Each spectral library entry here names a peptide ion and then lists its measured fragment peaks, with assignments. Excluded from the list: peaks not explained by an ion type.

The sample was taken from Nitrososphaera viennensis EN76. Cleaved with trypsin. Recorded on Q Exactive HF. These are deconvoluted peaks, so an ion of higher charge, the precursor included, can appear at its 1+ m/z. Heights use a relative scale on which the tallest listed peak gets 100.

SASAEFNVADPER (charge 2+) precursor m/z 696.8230
120.0808 : 3 (Imm-F); 131.0814 : 20 (a2); 159.0762 : 35 (b2); 175.1187 : 13 (y1); 201.0865 : 7 (internal AE)
228.0974 : 13 (b3-H2O); 230.1137 : 3 (internal ASA); 246.1081 : 13 (b3); 262.1181 : 3 (internal FN); 288.1185 : 13 (internal SAE)
299.1348 : 14 (b4-H2O); 359.1543 : 3 (internal ASAE); 384.1878 : 5 (y3-NH3); 391.1606 : 3 (internal EFN); 401.2135 : 100 (y3)
428.1770 : 7 (b5-H2O); 446.1873 : 5 (b5); 516.2416 : 16 (y4); 575.2452 : 3 (b6-H2O); 587.2777 : 42 (y5)
653.3022 : 5 (y12²⁺); 686.3458 : 22 (y6); 800.3886 : 38 (y7); 806.3669 : 4 (b8); 947.4557 : 54 (y8)
1076.5006 : 32 (y9); 1147.5349 : 14 (y10); 1234.5684 : 12 (y11)
ID confidence: 99%